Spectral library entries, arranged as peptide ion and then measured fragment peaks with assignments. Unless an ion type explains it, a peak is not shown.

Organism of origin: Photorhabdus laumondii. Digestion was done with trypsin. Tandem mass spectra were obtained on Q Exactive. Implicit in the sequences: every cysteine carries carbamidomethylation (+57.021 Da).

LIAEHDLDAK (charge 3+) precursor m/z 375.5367
84.081	109	imm(K-NH3)
86.097	999	imm(L/I)
102.056	24	imm(E)
110.072	116	imm(H)
129.102	172	y1-H2O
130.087	77	y1-NH3
147.113	130	y1
157.134	38	internal IA-CO
173.092	67	internal AE-CO
185.129	40	internal IA
199.181	266	a2
200.139	37	y2-H2O
201.087	29	internal AE
201.124	23	y2-NH3
218.150	358	y2
227.175	25	b2
253.093	54	internal HD
267.109	18	internal EH
333.177	21	y3
338.146	44	internal AEH
349.677	125	y6²⁺
405.194	52	y7-H2O²⁺
414.199	26	y7²⁺
446.261	32	y4
449.717	132	y8²⁺
453.172	52	internal AEHD
481.204	112	internal HDLD
506.259	43	y9²⁺
561.288	61	y5
698.347	85	y6
827.393	28	y7
898.429	26	y8
Est. probability: 0.99

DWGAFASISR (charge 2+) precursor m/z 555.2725
86.097	524	imm(L/I)
88.040	39	a1
101.072	92	internal GA-CO
120.081	192	imm(F)
129.066	63	internal GA
159.092	70	imm(W)
175.119	142	y1
201.124	34	internal SI
245.125	41	y2-NH3
262.151	47	y2
274.119	745	a2
284.104	156	b2-H2O
302.114	267	b2
359.135	313	b3
430.173	72	b4
462.268	144	y4
533.305	275	y5
680.373	438	y6
751.410	169	y7
808.431	999	y8
Est. probability: 0.99

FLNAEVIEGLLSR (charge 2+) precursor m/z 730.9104
120.081	999	imm(F)
158.092	110	y1-NH3
175.119	112	y1
186.088	257	internal NA
228.135	110	internal LN
233.165	883	a2
261.160	467	b2
262.153	99	y2
299.171	51	internal LNA
300.156	58	internal AEV
315.131	229	internal NAE
375.200	409	b3
414.198	102	internal NAEV
418.246	50	a4
428.215	52	internal LNAE
446.240	148	b4
488.321	55	y4
545.342	413	y5
558.257	68	b5-NH3
575.283	108	b5
657.323	77	b6-NH3
674.383	568	y6
787.468	942	y7
886.539	809	y8
997.567	52	y9-H2O
1015.579	679	y9
1183.636	111	y11-NH3
1200.660	778	y11
Est. probability: 0.99

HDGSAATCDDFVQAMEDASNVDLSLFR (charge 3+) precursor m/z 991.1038
228.135	220	internal VQ
322.188	253	y2
376.118	130	internal MED
435.272	193	y3
515.681	214	b10²⁺
522.304	540	y4
539.222	312	b6
589.215	293	b11²⁺
635.388	446	y5
638.748	228	b12²⁺
640.268	187	b7
702.779	185	b13²⁺
729.288	126	b14-H2O²⁺
738.297	591	b14²⁺
750.416	721	y6
849.487	328	y7
915.324	130	b9
963.528	437	y8
1030.353	728	b10
1050.560	879	y9
1121.598	496	y10
1177.423	999	b11
1236.627	736	y11
1276.483	847	b12
1347.660	124	y12-H2O
1348.654	139	y12-H2O+i
1365.668	664	y12
1404.553	423	b13
1475.588	310	b14
1496.706	495	y13
1567.747	386	y14
1695.798	167	y15
Est. probability: 0.99